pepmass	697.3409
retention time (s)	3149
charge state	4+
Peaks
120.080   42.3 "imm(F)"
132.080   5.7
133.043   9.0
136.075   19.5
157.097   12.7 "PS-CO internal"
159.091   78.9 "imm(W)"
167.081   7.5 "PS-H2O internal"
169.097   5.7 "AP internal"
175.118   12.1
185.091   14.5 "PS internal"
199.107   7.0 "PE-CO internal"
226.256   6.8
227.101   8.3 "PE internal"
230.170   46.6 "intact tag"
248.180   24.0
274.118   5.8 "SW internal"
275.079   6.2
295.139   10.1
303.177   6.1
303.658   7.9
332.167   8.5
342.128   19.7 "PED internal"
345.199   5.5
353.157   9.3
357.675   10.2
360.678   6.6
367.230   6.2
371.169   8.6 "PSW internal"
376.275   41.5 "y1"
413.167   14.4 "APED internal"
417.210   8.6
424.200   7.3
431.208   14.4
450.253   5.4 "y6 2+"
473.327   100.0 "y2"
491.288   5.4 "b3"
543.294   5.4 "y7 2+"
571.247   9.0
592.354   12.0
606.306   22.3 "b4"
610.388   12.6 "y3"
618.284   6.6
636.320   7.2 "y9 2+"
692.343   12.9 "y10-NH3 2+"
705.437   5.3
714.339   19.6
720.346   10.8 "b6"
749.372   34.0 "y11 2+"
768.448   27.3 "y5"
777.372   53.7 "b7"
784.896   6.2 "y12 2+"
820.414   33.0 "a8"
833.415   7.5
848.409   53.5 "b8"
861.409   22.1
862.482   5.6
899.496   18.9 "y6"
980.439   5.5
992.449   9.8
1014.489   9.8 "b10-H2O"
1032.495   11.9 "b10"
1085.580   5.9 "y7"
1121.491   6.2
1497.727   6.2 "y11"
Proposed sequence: [TMT6plex]-GFGDGGGAPSWAPEDAWMGTHPK[TMT6plex] 0.99
Chemical formula: C120[13C]8H182N30[15N]2O36S
Precursor error: +0.7 ppm
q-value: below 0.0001
Protein: tRNA-splicing endonuclease subunit Sen15 (TSEN15, Q8WW01)
Location: 23-45
Protein's organism: Homo sapiens
Precursor neutral mass: 2785.334 Da
Residues whose order the peaks leave open: G1-G3, P9-S10, P13-E14, D15-A16, G19-T20

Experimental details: Sample: Homo sapiens. The sample: strain: SaOS-2; material: osteosarcoma cells; tmt mix: MST4 overexpression and empty vector control, three replicates each. Protease used: trypsin. Instrument: Orbitrap Fusion; fragmentation: HCD.